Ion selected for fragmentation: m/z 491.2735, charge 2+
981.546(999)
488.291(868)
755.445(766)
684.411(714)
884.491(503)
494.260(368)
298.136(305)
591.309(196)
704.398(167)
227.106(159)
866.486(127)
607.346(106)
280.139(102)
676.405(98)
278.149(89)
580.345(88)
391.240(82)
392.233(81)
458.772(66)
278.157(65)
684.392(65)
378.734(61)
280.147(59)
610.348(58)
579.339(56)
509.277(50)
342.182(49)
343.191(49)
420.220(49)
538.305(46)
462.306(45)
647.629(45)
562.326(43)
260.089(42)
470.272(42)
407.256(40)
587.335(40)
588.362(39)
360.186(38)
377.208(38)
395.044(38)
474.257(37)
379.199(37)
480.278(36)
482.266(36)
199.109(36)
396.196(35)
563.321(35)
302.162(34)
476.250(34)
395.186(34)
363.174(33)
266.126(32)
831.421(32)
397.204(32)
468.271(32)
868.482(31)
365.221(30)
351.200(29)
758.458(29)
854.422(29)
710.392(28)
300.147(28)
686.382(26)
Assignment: PEAPVPIMK (prob. 99%)
Mods: none
Intensity explained: 75%
Protein: Bifunctional protein HldE (hldE, B2UNE1)
Position in protein: 37-45
Taxon: Akkermansia muciniphila
Precursor neutral mass: 980.532 Da
Specificity: one end was not made by the enzyme
Peak assignments:
y2 278.157
y3 391.240
y4 488.291
y6 684.411
y7 755.445
y8 884.491
b2 227.106
b3 298.136
b4 395.186
b5 494.260
b6 591.309
b7 704.398
y8-H2O 866.486
b5-H2O 476.250
b7-H2O 686.382
a2 199.109
a6 563.321
a7 676.405
parent-H2O++ 482.266
parent 981.546
internal PIM 342.182
internal APVP 365.221
internal PVPIM 538.305

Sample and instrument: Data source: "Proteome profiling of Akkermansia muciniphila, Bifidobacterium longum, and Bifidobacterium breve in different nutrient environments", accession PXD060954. The sample analysed here came from Akkermansia muciniphila ATCC BAA-835. Conditions of this sample: strain: ATCC BAA-835; treatment: monoculture; medium: BHI base medium; material: cell pellet; time: 24 h. Peptides were produced with trypsin as the protease. Spectrometer: timsTOF Pro.